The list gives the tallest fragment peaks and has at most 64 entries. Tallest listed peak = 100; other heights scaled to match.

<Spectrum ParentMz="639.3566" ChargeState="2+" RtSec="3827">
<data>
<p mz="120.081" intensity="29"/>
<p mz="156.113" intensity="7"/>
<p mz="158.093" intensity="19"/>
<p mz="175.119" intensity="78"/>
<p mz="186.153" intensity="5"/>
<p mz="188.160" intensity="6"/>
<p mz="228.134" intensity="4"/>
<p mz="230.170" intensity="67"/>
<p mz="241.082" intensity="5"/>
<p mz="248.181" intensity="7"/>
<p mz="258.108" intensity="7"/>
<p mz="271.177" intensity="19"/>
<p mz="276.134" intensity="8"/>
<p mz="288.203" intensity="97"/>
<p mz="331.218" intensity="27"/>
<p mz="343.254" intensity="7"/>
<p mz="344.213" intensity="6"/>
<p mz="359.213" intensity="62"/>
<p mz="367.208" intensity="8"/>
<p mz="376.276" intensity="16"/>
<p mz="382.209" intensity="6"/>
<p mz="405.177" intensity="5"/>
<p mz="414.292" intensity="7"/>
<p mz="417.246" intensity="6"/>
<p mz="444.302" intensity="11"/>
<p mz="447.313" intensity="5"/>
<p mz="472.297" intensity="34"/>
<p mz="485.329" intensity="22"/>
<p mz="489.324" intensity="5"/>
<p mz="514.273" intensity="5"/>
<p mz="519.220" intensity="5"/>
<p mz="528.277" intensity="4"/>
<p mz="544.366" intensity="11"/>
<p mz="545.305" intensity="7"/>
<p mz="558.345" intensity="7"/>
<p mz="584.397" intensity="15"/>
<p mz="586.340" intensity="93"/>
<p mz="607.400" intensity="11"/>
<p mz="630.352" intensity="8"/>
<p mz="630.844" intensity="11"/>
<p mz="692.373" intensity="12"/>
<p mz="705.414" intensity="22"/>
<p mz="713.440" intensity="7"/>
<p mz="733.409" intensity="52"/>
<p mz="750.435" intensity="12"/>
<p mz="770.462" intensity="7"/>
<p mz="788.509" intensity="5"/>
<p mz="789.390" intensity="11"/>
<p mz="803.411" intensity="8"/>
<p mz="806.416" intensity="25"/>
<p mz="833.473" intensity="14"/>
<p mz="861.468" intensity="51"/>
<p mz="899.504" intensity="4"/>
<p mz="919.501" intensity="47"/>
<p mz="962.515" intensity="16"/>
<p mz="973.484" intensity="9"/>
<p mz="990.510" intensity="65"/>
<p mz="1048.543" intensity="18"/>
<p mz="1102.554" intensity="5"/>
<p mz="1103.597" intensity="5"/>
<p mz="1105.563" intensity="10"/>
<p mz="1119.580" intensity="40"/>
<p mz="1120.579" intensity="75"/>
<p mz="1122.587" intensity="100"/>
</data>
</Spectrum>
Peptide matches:
1) [TMT6plex]-EINFQELR [99%]
PTMs: a TMT 6/10/11-plex tag on the N-terminus; Calculated monoisotopic mass: 1276.6978 Da; Mass error: +0.6 ppm; Share of listed intensity explained: 68%; Backbone bonds with an ion: 7 of 7; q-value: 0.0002; From protein: Dol-P-Man:Man(7)GlcNAc(2)-PP-Dol alpha-1,6-mannosyltransferase (Alg12, Q9VH78); Location: 565-572; Organism: Drosophila melanogaster
Peaks accounted for:
imm(F)	120.081
y1-NH3	158.093
y1	175.119
int. IN	228.134
intact tag	230.170
int. QE	258.108
y2-NH3	271.177
int. FQ	276.134
y2	288.203
a1	331.218
b1	359.213
int. FQE	405.177
y3	417.246
a2	444.302
b2	472.297
int. NFQE	519.220
y4-NH3	528.277
y4	545.305
a3	558.345
b3	586.340
precursor-H2O^2	630.352
precursor-NH3^2	630.844
y5	692.373
a4	705.414
b4	733.409
y6-NH3	789.390
y6	806.416
a5	833.473
b5	861.468
y7	919.501
a6	962.515
b6-NH3	973.484
b6	990.510
b7	1103.597

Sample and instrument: Taxon: Drosophila melanogaster. Recorded for this sample: run type: fraction series; strain: w1118; material: thorax (skeletal muscle), male; mixed conditions: age 1 week and 8 weeks; fraction: 14. For digestion, trypsin was used. Mass spectrometer Orbitrap Fusion, fragmentation HCD.